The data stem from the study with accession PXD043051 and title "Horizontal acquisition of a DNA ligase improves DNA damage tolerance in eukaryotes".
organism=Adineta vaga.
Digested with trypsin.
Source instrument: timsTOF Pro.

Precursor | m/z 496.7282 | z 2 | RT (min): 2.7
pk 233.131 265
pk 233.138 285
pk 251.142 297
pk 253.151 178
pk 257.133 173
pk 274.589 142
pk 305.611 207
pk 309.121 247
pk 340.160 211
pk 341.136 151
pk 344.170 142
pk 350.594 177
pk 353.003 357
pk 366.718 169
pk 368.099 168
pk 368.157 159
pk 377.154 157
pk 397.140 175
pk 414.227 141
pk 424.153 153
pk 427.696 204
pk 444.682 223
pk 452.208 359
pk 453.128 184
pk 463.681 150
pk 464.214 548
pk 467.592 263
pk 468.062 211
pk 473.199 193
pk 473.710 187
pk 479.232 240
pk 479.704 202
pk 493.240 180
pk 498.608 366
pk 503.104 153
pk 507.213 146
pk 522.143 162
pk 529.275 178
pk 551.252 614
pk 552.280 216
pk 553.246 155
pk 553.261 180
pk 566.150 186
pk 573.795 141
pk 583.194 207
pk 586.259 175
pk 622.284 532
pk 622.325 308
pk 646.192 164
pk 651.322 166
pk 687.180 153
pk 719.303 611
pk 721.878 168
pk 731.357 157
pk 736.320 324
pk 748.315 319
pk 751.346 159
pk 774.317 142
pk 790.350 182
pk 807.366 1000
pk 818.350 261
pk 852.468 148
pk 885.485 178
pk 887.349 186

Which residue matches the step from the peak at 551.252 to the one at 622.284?
The two peaks differ by 71.032; this matches alanine (A), residue mass 71.037.

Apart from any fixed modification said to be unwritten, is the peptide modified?
The answer is no.

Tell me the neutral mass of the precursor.
991.442 Da = 2 × (m/z − 1.00728).

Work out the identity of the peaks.
- y4, 464.214
- y5, 551.252
- y6, 622.284
- y7, 736.320
- y8, 807.366
- y7-NH3, 719.303
- y8-NH3, 790.350
- y9-H2O²⁺, 452.208

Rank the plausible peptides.
ANANASAMDK
Estimated confidence: 0.99
Not ruled out: nothing close

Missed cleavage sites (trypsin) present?
Count: 0.

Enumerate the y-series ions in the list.
y4, y5, y6, y7 and y8.

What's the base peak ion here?
m/z 807.366 = y8; the last 8 residues (ANASAMDK), charge 1+.